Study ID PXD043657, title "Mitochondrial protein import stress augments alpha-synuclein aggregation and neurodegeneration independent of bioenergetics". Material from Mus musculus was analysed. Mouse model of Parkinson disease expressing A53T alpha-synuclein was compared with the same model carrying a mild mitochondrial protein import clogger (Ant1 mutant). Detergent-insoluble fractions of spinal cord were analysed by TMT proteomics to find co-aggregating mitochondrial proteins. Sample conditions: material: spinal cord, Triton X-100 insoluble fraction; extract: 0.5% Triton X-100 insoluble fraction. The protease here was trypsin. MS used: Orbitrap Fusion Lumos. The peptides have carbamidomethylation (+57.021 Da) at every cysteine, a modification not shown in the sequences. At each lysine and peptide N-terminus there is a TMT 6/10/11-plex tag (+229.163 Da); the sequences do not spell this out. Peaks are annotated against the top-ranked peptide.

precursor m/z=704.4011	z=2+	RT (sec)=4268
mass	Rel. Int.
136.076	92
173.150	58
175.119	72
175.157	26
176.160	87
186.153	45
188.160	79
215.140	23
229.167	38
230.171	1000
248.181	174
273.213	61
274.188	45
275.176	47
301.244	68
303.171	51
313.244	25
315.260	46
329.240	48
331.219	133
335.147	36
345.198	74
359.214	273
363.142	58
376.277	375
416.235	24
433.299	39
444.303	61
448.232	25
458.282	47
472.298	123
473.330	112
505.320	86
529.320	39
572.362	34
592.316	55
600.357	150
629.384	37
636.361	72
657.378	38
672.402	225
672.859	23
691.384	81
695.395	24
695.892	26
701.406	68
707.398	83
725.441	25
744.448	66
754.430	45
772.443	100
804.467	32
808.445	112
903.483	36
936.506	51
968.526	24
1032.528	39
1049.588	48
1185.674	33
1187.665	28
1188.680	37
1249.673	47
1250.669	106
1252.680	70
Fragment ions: 376.277 [y1], 505.320 [y2], 636.361 [y3], 707.398 [y4], 808.445 [y5], 936.506 [y6], 1049.588 [y7], 359.214 [b1], 472.298 [b2], 600.357 [b3], 701.406 [b4], 772.443 [b5], 903.483 [b6], 1032.528 [b7], 345.198 [y4-H2O^2+], 754.430 [b5-H2O], 331.219 [a1], 444.303 [a2], 572.362 [a3], 744.448 [a5], 695.395 [precursor-H2O^2+], 695.892 [precursor-NH3^2+], 230.171 [cleaved tag]
Possible sequences:
#1 ELQTAMEK (confidence 99%)
Molecular formula: C55[13C]8H108N12[15N]2O19S
Precursor mass error: +2.2 ppm
Explained intensity: 57%
Bonds covered: 7 of 7
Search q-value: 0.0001
From protein: MAGUK p55 subfamily member 2 (Mpp2, Q9WV34)
Observed mass: 1406.788 Da